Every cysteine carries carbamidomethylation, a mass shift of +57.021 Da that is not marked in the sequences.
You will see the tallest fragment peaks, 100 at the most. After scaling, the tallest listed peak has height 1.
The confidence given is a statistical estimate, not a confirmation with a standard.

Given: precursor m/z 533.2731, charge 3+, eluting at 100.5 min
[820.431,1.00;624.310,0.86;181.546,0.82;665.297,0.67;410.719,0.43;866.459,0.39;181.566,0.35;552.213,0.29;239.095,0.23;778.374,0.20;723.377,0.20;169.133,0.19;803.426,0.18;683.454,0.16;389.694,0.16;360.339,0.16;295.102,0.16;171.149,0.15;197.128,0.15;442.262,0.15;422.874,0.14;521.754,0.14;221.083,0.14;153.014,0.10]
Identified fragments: 820.431 [y8], 624.310 [y6], 665.297 [b5], 410.719 [y8^2], 552.213 [b4], 778.374 [b6], 723.377 [y7], 169.133 [PV-CO internal], 197.128 [PV internal]
Proposed sequence: QEFM[Oxidation]ILPVGASSFR
Confidence: 90%
Other candidates: none
Formula: C72H112N18O21S
Monoisotopic mass: 1596.7970 Da
Explained intensity: 54%
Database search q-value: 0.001
Stretches of unproven order: Q1-M4, G9-R14

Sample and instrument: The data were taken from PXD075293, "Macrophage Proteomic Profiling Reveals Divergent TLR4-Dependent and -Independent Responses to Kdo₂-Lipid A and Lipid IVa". Material from Mus musculus was analysed. Sample details: strain: immortalized bone-marrow-derived macrophages (iBMDM); material: cells; genotype: wild type; treatment: Pam3CSK4 priming then transfected Kdo2-lipid A (double stimulation); time: 6 h priming then 24 h transfection. Digestion protease: trypsin. The instrument was LTQ Orbitrap Elite, and the fragmentation method was HCD.